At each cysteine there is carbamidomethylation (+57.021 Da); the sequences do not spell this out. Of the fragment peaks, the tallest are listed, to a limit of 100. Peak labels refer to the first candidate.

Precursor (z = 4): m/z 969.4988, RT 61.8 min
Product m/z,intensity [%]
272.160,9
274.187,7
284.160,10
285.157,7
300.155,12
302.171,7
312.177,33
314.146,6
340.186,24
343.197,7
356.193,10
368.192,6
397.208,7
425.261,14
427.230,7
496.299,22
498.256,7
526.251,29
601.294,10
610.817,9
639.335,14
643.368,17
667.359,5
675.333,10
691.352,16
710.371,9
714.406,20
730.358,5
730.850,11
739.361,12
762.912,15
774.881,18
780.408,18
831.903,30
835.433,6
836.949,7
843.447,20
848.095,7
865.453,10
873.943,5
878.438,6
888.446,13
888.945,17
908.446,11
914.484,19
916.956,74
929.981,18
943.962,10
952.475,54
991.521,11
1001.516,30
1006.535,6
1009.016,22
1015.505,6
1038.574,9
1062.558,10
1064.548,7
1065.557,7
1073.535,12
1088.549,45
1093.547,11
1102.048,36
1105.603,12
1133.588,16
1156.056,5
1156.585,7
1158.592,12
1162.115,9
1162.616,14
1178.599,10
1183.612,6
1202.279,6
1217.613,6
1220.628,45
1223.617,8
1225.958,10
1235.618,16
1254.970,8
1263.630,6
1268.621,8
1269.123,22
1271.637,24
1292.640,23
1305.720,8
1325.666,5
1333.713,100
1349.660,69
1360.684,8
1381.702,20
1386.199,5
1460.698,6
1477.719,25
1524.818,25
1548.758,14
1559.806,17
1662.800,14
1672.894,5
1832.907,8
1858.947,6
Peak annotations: 312.177 -> y2 +HR, 425.261 -> y3 +I, 496.299 -> y4 +A, 643.368 -> y5 +F, 714.406 -> y6 +A, 843.447 -> y7 +E, 914.484 -> y8 +A, 1001.516 -> y9 +S, 1088.549 -> y10 +S, 1235.618 -> y11 +F, 1292.640 -> y12 +G, 1349.660 -> y13 +G, 675.333 -> y13^2, 1477.719 -> y14 +Q, 739.361 -> y14^2, 1548.758 -> y15 +A, 774.881 -> y15^2, 1662.800 -> y16 +N, 831.903 -> y16^2, 888.446 -> y17^2 +L, 1832.907 -> y18 +G, 916.956 -> y18^2, 952.475 -> y19^2 +A, 1009.016 -> y20^2 +L, 1073.535 -> y21^2 +E, 1102.048 -> y22^2 +G, 1158.592 -> y23^2 +L, 1271.637 -> y25^2 +PE, 848.095 -> y25^3, 272.160 -> b3 +LSA, 343.197 -> b4 +A, 1006.535 -> b10, 1105.603 -> b11 +V, 1220.628 -> b12 +D, 610.817 -> b12^2, 1333.713 -> b13 +L, 667.359 -> b13^2, 1559.806 -> b15 +PE, 780.408 -> b15^2, 1672.894 -> b16 +L, 836.949 -> b16^2, 865.453 -> b17^2 +G, 1858.947 -> b18 +E, 929.981 -> b18^2, 1217.613 -> y11-18, 1460.698 -> y14-17, 730.358 -> y14-18^2, 730.850 -> y14-17^2, 908.446 -> y18-17^2, 943.962 -> y19-17^2, 1305.720 -> a13, 285.157 -> int. GVQ, 300.155 -> int. ELG, 314.146 -> int. NAQ, 340.186 -> int. LPE, 356.193 -> int. AGVQ, 397.208 -> int. PELG, 427.230 -> int. LNAQ, 526.251 -> int. PELGE, 639.335 -> int. PELGEL, 888.945 -> y17^2+i
Best candidate: LSAAGVQLEHVDLPELGELAGLNAQGGFSSAEAFAIHR
Conf.: 99%
Chemical formula: C171H268N48O55
Error: +0.3 ppm
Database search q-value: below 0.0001
Precursor neutral mass: 3873.966 Da
Stretches of unproven order: L1-A3, G5-H10, P14-E15, H37-R38

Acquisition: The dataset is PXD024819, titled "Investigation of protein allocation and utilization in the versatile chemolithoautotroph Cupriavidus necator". Organism of origin: Cupriavidus necator H16. The proteins underwent trypsin digestion. Fragmentation by HCD; spectra measured on Q Exactive HF.